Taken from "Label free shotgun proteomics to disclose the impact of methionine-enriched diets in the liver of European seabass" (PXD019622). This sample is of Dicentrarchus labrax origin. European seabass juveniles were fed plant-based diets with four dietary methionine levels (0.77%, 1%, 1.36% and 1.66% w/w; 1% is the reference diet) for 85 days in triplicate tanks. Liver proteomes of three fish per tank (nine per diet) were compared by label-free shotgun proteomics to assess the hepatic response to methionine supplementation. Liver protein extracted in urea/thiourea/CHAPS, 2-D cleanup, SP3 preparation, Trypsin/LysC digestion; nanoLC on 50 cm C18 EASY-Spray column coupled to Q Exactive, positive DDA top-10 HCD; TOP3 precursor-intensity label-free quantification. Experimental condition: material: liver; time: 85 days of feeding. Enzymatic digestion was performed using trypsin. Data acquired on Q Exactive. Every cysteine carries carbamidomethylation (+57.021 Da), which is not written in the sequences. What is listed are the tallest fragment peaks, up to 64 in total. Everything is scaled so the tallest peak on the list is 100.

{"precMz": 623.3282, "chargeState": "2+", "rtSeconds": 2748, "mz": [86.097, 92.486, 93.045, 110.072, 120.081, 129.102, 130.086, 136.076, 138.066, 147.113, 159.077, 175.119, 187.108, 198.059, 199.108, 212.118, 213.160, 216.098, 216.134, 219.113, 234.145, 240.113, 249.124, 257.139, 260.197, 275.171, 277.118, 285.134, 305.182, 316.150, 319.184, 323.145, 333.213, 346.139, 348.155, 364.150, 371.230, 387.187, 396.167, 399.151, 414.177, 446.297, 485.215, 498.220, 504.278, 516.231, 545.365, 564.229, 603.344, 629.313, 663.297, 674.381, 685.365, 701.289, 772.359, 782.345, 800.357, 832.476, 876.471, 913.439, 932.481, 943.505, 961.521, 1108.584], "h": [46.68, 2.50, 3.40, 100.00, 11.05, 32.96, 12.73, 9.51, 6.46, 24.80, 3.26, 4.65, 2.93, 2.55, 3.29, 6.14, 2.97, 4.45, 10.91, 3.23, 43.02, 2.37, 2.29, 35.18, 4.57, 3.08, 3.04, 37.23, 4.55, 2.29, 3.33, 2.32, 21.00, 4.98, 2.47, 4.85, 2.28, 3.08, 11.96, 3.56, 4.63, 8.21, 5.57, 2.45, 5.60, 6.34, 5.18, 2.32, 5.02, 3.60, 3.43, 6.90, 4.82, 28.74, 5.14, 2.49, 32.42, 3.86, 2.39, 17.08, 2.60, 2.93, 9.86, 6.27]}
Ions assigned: y1 +K = 147.113; y2 +S = 234.145; y3 +V = 333.213; y4 +I = 446.297; y5 +V = 545.365; y8 +ATD = 832.476; y9 +E = 961.521; y10 +F = 1108.584; b2 +HF = 285.134; b3 +E = 414.177; b4 +A = 485.215; b6 +TD = 701.289; b7 +V = 800.357; b8 +I = 913.439; y1-H2O = 129.102; y1-NH3 = 130.086; y2-H2O = 216.134; y9-H2O = 943.505; b3-H2O = 396.167; b7-H2O = 782.345; a2 = 257.139; a7 = 772.359; internal VS = 187.108; internal VI = 213.160; internal FE-CO = 249.124; internal FE = 277.118; internal TDV = 316.150; internal FEA = 348.155; internal ATDV = 387.187; imm. L/I = 86.097; imm. H = 110.072; imm. F = 120.081
Putative IDs: {"HFEATDVIVSK": "99%"}
Mass error: +1.4 ppm
Bonds covered: 9 of 10
Source protein: Eukaryotic translation initiation factor 5B (eif5b, A0A8C4DPE4)
Location: 1157-1167
Organism: Dicentrarchus labrax